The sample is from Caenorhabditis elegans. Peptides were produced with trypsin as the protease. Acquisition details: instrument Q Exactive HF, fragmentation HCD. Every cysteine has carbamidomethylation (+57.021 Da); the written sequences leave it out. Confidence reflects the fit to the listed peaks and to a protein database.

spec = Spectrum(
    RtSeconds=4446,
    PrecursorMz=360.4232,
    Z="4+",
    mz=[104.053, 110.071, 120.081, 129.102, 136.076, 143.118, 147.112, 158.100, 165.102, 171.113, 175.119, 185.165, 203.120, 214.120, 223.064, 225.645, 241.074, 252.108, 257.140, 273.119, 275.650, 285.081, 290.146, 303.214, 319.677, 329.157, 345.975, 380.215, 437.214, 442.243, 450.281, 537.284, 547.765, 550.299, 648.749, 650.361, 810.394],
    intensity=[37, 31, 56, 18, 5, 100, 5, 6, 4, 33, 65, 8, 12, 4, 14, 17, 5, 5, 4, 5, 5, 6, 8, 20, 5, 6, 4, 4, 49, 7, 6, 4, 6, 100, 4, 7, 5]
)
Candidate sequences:
1. MVNHFCAEFKR (99%)
Chemical formula: C63H95N19O16S2
Error: -0.6 ppm
Share of listed intensity explained: 39%
Bonds covered: 6 of 10
From protein: Heat shock protein hsp-1 (hsp-1, P09446)
Position in protein: 238-248
Protein's organism: Caenorhabditis elegans
Order taken from the database: M1-N3, H4-F5, A7-E8
Annotation:
104.053	imm. M
110.071	imm. H
120.081	imm. F
175.119	y1
203.120	a2
225.645	y3++
303.214	y2
450.281	y3
547.765	y8++
650.361	y5
810.394	y6